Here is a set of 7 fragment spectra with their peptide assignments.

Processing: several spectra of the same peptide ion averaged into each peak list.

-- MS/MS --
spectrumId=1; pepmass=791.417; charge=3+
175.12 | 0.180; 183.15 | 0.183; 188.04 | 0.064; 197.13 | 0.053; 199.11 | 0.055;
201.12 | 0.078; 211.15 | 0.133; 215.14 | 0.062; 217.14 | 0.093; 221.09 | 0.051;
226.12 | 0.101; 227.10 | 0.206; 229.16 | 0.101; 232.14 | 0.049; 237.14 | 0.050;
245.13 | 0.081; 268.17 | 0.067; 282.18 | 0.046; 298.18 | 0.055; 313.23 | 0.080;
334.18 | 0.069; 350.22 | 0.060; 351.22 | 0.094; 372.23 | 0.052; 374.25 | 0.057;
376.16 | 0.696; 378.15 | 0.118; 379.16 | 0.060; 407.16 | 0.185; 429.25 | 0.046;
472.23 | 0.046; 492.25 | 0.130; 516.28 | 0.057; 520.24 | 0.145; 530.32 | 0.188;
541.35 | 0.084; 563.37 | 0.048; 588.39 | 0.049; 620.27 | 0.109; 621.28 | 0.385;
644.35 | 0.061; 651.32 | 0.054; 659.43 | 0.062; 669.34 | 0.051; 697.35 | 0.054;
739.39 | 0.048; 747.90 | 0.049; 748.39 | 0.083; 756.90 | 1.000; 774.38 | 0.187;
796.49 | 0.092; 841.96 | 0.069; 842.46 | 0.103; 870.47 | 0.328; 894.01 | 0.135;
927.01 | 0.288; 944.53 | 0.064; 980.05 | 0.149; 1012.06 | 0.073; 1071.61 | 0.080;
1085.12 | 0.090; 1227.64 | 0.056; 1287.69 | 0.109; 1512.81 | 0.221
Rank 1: N[Deamidated]AYGILGGIPQSEFQHATIAKR
Estimated probability: 99%
Could also be: none
Theoretical neutral mass: 2371.2284 Da | Order not fixed by the main ion series: N1-Y3, G8-I9, P10-Q11, S12-E13, F14-Q15, T18-I19, A20-K21
Assignments:
- 175.12: y1
- 183.15: int. IP-CO
- 197.13: int. TI-H2O
- 211.15: int. IP
- 215.14: int. TI
- 221.09: int. YG
- 226.12: int. PQ
- 268.17: int. GIP
- 313.23: int. IAK
- 334.18: int. YGI
- 374.25: y3
- 379.16: a4
- 407.16: b4
- 492.25: a5
- 520.24: b5
- 588.39: y5
- 644.35: y11(2+)
- 659.43: y6
- 747.90: y13-H2O(2+)
- 748.39: y13-NH3(2+)
- 756.90: y13(2+)
- 796.49: y7
- 841.96: y15(2+)
- 842.46: y15(2+) M+1
- 870.47: y16(2+)
- 927.01: y17(2+)
- 1012.06: y19(2+)
- 1071.61: y9
- 1287.69: y11
- 1512.81: y13

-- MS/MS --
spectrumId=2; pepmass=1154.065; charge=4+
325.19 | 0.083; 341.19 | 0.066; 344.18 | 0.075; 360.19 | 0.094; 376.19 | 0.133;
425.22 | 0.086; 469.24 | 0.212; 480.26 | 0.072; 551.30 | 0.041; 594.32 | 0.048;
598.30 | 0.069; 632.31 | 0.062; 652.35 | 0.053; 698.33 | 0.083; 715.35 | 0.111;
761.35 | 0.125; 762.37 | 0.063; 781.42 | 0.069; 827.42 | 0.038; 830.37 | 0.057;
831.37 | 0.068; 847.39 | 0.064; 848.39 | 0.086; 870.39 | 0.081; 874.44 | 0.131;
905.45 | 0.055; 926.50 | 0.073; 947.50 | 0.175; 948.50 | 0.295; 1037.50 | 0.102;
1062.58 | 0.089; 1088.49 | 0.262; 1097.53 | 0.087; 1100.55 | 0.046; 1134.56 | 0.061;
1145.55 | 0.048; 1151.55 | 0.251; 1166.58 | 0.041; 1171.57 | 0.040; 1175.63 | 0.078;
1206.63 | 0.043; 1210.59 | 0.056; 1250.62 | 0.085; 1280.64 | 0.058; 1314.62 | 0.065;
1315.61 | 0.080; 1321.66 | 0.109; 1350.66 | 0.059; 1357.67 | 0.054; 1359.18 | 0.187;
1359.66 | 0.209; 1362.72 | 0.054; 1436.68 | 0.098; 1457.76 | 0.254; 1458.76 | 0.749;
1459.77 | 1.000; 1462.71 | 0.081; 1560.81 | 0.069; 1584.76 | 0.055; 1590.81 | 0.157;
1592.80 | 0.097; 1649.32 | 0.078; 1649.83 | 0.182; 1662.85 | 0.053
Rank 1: NLPPMVMANEFAPELELPTVHIDN[Deamidated]LTAAFDAVNYLYEQGHK
Estimated probability: 90%
Could also be: none
Theoretical neutral mass: 4612.2294 Da | Order not fixed by the main ion series: N1-L2, P4-V6, M7-E10, F11-A12, P13-L17, P18-V20, H21-F29, E37-Q38, G39-K41
Assignments:
- 325.19: b3
- 341.19: y3
- 425.22: int. PPMV
- 598.30: y5
- 652.35: b6
- 761.35: y6
- 762.37: y6 M+1
- 874.44: y7
- 1037.50: y8
- 1097.53: b10
- 1151.55: y9
- 1210.59: y21(2+)
- 1250.62: y10
- 1315.61: b12
- 1321.66: y11
- 1350.66: y24-NH3(2+)
- 1359.18: y24(2+)
- 1436.68: y12
- 1462.71: y39(3+)
- 1592.80: y28-NH3(2+)
- 1649.83: y29(2+)

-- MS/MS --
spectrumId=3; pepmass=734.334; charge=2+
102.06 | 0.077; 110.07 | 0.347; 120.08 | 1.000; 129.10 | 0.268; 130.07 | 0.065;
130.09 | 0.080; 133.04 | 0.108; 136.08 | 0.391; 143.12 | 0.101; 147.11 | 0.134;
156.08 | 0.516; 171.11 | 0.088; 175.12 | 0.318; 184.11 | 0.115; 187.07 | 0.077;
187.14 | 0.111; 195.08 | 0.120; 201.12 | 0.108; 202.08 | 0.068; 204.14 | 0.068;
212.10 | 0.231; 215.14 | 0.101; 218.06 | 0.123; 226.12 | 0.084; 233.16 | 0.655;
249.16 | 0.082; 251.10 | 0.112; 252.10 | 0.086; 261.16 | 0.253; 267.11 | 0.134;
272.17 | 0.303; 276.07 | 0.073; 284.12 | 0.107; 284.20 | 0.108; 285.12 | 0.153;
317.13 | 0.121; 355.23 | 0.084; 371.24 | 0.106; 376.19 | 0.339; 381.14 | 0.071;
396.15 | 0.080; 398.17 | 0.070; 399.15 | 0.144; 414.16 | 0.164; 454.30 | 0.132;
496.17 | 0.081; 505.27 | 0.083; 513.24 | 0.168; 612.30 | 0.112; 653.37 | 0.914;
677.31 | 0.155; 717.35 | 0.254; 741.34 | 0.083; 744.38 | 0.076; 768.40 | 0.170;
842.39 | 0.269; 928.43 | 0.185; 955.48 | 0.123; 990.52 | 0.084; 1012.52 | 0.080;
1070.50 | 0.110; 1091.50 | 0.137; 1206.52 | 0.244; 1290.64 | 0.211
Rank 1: NPGEDITEVVEEH
Estimated probability: 99%
Could also be: none
Theoretical neutral mass: 1466.6525 Da | Order not fixed by the main ion series: G3-E4
Assignments:
- 102.06: imm. E
- 110.07: imm. H
- 156.08: y1
- 184.11: a2
- 195.08: b2-NH3
- 212.10: b2
- 252.10: b3-NH3
- 267.11: y2-H2O
- 284.12: int. PGE
- 285.12: y2
- 381.14: b4-NH3
- 396.15: y3-H2O
- 398.17: b4
- 399.15: int. PGED
- 414.16: y3
- 496.17: b5-NH3
- 612.30: y5
- 677.31: y12(2+)
- 741.34: y6
- 842.39: y7
- 955.48: y8
- 1070.50: y9

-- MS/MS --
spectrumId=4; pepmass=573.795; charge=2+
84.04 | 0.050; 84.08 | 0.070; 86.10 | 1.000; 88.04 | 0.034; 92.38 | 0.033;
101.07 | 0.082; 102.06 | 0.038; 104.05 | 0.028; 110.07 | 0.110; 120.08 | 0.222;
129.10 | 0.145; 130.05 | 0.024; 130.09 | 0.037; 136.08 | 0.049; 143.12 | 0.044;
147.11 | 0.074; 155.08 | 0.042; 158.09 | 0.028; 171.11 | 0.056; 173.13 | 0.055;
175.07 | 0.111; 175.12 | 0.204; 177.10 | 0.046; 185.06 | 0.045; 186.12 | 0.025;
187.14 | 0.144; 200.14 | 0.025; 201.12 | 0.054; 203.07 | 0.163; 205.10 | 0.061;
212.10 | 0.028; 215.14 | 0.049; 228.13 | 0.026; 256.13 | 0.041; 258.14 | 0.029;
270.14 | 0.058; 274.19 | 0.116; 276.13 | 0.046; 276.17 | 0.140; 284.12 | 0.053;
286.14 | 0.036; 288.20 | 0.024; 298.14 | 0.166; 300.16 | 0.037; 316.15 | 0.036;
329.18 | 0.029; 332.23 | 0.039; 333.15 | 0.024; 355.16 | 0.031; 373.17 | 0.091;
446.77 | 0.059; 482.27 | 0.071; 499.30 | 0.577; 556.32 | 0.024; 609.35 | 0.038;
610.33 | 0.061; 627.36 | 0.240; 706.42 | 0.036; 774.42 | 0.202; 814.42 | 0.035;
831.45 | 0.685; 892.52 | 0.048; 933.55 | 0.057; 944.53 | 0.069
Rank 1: DSLGFQPNLR
Estimated probability: 90%
Could also be: none
Theoretical neutral mass: 1145.5829 Da | Order not fixed by the main ion series: D1-S2, P7-N8
Assignments:
- 84.04: imm. Q-NH3
- 86.10: imm. L/I
- 88.04: a1
- 101.07: imm. Q
- 120.08: imm. F
- 143.12: int. LG-CO
- 158.09: y1-NH3
- 171.11: int. LG
- 173.13: int. SL-CO
- 175.07: a2
- 175.12: y1
- 177.10: int. GF-CO
- 185.06: b2-H2O
- 200.14: int. NL-CO
- 201.12: int. SL
- 203.07: b2
- 205.10: int. GF
- 212.10: int. PN
- 228.13: int. NL
- 258.14: int. SLG
- 276.13: int. FQ
- 288.20: y2
- 298.14: b3-H2O
- 316.15: b3
- 333.15: int. GFQ
- 355.16: b4-H2O
- 373.17: b4
- 482.27: y4-NH3
- 499.30: y4
- 610.33: y5-NH3
- 627.36: y5
- 774.42: y6
- 814.42: y7-NH3
- 831.45: y7
- 944.53: y8

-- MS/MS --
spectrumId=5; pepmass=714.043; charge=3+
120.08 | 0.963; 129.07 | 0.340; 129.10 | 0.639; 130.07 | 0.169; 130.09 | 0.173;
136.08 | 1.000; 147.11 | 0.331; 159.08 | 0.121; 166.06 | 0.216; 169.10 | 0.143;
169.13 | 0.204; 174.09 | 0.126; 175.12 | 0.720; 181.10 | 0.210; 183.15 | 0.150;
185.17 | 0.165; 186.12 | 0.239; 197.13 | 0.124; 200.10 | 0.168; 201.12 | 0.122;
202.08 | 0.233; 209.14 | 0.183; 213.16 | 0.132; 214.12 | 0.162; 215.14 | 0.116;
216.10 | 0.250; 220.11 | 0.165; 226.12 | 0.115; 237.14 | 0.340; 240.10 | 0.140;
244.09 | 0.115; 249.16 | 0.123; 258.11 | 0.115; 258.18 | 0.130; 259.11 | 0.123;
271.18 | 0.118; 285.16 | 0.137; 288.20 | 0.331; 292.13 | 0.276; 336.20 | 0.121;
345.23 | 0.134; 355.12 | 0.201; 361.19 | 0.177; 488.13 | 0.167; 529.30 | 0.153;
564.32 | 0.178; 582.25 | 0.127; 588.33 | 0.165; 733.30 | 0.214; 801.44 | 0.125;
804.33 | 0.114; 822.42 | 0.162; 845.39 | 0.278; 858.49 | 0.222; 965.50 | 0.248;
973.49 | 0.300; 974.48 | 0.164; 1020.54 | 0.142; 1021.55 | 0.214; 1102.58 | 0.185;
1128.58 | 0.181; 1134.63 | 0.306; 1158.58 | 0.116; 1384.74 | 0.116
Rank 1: NSGAELGKPVTIGN[Deamidated]NVWIGGR
Estimated probability: 85%
Could also be: none
Theoretical neutral mass: 2139.1073 Da | Order not fixed by the main ion series: N1-S2, A4-I12, G13-N14, N15-V16, W17-G20
Assignments:
- 174.09: a2
- 175.12: y1
- 202.08: b2
- 259.11: b3
- 588.33: y5
- 801.44: y7
- 973.49: y9
- 974.48: b20-H2O(2+)

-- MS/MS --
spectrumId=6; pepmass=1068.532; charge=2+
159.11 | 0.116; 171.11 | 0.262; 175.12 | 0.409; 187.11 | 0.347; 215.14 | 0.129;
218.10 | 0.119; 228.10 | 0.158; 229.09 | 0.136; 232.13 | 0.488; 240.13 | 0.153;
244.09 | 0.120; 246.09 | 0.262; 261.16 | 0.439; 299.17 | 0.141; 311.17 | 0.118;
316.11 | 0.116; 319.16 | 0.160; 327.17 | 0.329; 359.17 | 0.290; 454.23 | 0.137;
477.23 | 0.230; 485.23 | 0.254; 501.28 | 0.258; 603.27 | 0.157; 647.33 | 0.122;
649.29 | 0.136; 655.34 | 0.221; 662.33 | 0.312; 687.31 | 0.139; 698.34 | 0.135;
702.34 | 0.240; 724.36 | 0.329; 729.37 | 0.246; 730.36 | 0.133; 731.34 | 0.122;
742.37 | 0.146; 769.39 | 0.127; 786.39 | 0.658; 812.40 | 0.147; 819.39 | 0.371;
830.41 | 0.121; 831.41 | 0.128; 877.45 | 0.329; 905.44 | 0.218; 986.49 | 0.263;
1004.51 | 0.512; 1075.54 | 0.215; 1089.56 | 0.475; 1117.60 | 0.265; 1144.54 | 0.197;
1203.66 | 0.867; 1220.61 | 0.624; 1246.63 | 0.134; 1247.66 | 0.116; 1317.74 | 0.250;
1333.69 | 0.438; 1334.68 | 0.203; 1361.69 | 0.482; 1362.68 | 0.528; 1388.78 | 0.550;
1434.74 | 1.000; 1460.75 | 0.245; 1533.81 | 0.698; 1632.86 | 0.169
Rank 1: NNAGM[Oxidation]VVTLMDWGATLLSAR
Estimated probability: 90%
Could also be: none
Theoretical neutral mass: 2135.0503 Da | Order not fixed by the main ion series: A3-M5, D11-A19
Assignments:
- 175.12: y1
- 229.09: b2
- 1089.56: y10
- 1220.61: y11
- 1333.69: y12
- 1334.68: y12 M+1
- 1434.74: y13
- 1533.81: y14
- 1632.86: y15

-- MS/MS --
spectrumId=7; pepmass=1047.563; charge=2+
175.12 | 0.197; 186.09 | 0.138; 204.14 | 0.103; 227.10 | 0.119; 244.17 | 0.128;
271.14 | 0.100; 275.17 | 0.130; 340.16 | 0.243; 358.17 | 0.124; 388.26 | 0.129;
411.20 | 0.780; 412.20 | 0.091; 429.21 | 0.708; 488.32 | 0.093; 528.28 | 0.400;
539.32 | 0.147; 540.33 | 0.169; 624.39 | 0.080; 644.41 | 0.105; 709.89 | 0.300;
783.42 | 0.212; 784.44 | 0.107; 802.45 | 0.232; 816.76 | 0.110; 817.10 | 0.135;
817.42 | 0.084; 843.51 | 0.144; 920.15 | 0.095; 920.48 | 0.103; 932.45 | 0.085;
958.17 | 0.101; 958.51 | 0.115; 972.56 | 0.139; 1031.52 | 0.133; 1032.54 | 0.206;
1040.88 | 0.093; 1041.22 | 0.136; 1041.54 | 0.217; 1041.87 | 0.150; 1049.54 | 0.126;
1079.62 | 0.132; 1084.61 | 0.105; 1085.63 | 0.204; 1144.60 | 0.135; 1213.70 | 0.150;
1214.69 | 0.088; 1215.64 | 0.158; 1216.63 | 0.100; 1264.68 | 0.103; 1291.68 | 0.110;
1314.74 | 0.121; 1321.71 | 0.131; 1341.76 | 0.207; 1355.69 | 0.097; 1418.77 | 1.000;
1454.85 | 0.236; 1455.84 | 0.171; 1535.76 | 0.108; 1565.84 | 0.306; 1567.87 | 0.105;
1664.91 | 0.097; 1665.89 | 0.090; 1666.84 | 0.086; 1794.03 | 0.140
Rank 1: NAN[Deamidated]PEILQQLEAQGVSILR
Estimated probability: 95%
Could also be: none
Theoretical neutral mass: 2093.1117 Da | Order not fixed by the main ion series: N1-A2, P4-I6, Q9-L10, A12-Q13, G14-V15, S16-L18
Assignments:
- 175.12: y1
- 186.09: b2
- 488.32: y4
- 644.41: y6
- 843.51: y8
- 972.56: y9
- 1213.70: y11
- 1214.69: y11 M+1
- 1341.76: y12
- 1454.85: y13
- 1455.84: y13 M+1
- 1794.03: y16

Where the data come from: In terms of species, the sample is from Escherichia coli. The fragments were produced by HCD.